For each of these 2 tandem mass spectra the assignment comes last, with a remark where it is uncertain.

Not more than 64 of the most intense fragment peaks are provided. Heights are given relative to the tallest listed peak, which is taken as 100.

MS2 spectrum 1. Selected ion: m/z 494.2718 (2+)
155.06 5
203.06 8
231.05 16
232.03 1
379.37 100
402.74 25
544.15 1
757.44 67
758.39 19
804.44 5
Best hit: VMPICLPSK (strong)
Molecular formula: C44H78N10O11S2 | Share of listed intensity explained: 85% | Backbone bonds with an ion: 2 of 8 | Measured neutral mass: 986.529 Da
Peak annotations: a2 (203.06), b2 (231.05), y7^2 (379.37), b5 (544.15), y7 (757.44), y7 isotope (758.39)

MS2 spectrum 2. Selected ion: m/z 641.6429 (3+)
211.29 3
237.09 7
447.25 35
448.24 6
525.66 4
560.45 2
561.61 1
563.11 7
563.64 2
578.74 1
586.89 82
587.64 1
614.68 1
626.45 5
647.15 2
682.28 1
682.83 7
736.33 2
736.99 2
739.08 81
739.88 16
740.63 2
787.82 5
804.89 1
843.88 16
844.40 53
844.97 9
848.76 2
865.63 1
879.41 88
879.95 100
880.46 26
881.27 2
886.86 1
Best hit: DDESNLVEEKSNM(ox)IRK (weak)
Measured neutral mass: 1921.907 Da
Peak annotations: b4 (447.25), b4 isotope (448.24), y4 (563.64), y12^2 (739.08), b15-H2O^2 (879.95)

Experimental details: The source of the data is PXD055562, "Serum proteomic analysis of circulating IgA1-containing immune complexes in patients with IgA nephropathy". This one is from Homo sapiens. The study asks which serum proteins travel with IgA1 in circulating immune complexes in IgA nephropathy. Serum IgA1 from patients and healthy controls was purified and separated by size exclusion chromatography into three molecular forms: immune complexes, polymeric IgA1 and monomeric IgA1. Each form was proteolytically digested and its proteome profiled by LC-MS. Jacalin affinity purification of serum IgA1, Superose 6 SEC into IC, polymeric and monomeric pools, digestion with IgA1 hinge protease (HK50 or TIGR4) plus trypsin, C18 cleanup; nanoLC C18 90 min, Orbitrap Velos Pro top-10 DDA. The sample: material: blood serum; extract: monomeric IgA1 fraction. Digest: trypsin. The mass spectrometer was LTQ Orbitrap Velos. Expect fragment mass errors of up to 0.5 m/z.